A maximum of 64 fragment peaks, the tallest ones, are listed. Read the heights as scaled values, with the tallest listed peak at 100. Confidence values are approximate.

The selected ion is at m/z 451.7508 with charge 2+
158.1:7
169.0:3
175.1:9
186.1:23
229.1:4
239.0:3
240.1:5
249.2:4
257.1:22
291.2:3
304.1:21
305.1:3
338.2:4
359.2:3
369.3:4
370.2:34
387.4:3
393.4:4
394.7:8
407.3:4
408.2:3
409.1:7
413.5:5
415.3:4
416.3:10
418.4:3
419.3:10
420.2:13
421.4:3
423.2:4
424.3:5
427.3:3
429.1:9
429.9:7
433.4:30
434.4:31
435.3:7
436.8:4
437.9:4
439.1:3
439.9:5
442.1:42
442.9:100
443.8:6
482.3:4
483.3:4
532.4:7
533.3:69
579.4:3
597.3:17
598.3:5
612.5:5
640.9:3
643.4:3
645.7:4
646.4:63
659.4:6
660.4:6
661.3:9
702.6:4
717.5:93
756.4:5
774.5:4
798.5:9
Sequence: NAAIIEGSK
Match confidence: more likely than not, 80%
Also possible: NAAILEGSK, less likely, 20%
I/L variants: identical fragment masses.
Observed mass: 901.487 Da
Assignments (best match):
442.9	prec-H2O++
717.5	y7
533.3	y5
646.4	y6
370.2	b4
186.1	b2
257.1	b3
420.2	y4
158.1	a2
240.1	b3-NH3
756.4	b8
612.5	b6
483.3	b5
229.1	a3
239.0	b3-H2O
169.0	b2-NH3
421.4	y4 M+1
291.2	y3

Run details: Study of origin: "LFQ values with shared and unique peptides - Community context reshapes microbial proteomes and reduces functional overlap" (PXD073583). Conditions of this sample: medium: YCFA medium. Peptides were produced with trypsin as the protease. Which fragmentation method? CID. The fragment scans are low resolution (about ±0.5 m/z).